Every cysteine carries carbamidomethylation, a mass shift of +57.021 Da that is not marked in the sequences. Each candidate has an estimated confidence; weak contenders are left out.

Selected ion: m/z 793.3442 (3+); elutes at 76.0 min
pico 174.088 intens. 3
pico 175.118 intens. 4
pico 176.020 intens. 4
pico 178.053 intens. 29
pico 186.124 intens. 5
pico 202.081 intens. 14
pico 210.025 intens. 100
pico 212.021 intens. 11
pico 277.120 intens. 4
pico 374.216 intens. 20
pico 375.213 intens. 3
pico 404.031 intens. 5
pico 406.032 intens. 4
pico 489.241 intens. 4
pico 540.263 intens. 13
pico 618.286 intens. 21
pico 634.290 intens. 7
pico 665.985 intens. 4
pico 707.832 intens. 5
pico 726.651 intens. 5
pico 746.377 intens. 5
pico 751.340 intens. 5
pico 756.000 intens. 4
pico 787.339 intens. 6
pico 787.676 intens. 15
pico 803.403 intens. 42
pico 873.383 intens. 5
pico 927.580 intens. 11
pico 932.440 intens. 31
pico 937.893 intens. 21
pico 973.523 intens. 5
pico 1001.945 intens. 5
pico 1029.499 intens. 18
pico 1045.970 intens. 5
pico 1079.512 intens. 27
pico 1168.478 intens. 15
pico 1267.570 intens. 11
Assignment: NSSSKEDESFGMFEGKEDAQR (99%)
Theoretical neutral mass: 2377.0128 Da
Share of listed intensity explained: 58%
Cleavages seen: 16 of 20
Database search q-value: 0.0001
Precursor neutral mass: 2377.011 Da
Peak annotations: {"a2": 174.088, "y1": 175.118, "internal GK": 186.124, "b2": 202.081, "internal FE": 277.120, "y3": 374.216, "y4": 489.241, "y9^2": 540.263, "y5": 618.286, "y11^2": 634.290, "y12^2": 707.832, "y6": 746.377, "y13^2": 751.340, "p-H2O^3": 787.339, "p-NH3^3": 787.676, "y7": 803.403, "y15^2": 873.383, "y8": 932.440, "y16^2": 937.893, "y17^2": 1001.945, "y9": 1079.512, "b11": 1168.478, "y11": 1267.570}

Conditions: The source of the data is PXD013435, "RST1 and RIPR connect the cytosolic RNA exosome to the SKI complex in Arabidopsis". Organism(s): Arabidopsis thaliana. Co-immunoprecipitation proteomics in Arabidopsis flower buds to identify partners of the cytosolic RNA exosome. GFP-tagged RST1, RIPR, RRP41, RRP45B/CER7 and RRP45A were used as baits, compared with control IPs (wild type or free GFP with anti-GFP antibodies, and anti-HA IPs). The digest was prepared with trypsin. Which instrument? Q Exactive.